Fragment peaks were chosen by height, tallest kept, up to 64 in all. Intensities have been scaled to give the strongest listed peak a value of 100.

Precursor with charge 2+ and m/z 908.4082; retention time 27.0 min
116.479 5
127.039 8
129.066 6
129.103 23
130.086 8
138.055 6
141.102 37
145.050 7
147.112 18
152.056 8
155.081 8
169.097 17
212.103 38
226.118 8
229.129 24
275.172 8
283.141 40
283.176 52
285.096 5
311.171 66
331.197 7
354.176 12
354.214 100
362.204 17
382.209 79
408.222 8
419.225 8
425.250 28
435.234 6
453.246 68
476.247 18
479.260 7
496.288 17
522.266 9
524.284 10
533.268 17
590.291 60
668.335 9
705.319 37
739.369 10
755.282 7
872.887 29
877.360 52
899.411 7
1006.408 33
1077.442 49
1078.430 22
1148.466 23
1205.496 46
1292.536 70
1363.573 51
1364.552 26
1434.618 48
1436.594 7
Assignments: 147.11 is y1; 275.17 is y3; 362.20 is y4; 419.23 is y5; 476.25 is y6; 533.27 is y7; 590.29 is y8; 705.32 is y9; 877.36 is y11; 1006.41 is y12; 1077.44 is y13; 1205.50 is y15; 1292.54 is y16; 1363.57 is y17; 1434.62 is y18; 872.89 is y22++; 169.10 is b2; 226.12 is b3; 283.14 is b4; 382.21 is b5; 453.25 is b6; 524.28 is b7; 668.34 is b9; 739.37 is b10; 129.10 is y1-H2O; 130.09 is y1-NH3; 435.23 is b6-H2O; 1436.59 is b19-H2O; 141.10 is a2; 354.21 is a5; 425.25 is a6; 496.29 is a7; 899.41 is parent-H2O++; 129.07 is internal-GA; 155.08 is internal-PG; 212.10 is internal-PGG; 311.17 is internal-PGGV
Match: APGGVAASGAAEGDDGGGGSGAK
Confidence: high, 99%
Chemical formula: C71H114N24O32
Mass error: -0.7 ppm
Matched intensity: 83%
Cleavages seen: 20 of 22
Protein match: RNA polymerase II subunit A C-terminal domain phosphatase (Fcp1, Q9W147)
Precursor neutral mass: 1814.802 Da

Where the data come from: The origin of the sample is Drosophila melanogaster. Digestion enzyme: trypsin. Peptides were fragmented with HCD and the spectra were recorded on Q Exactive.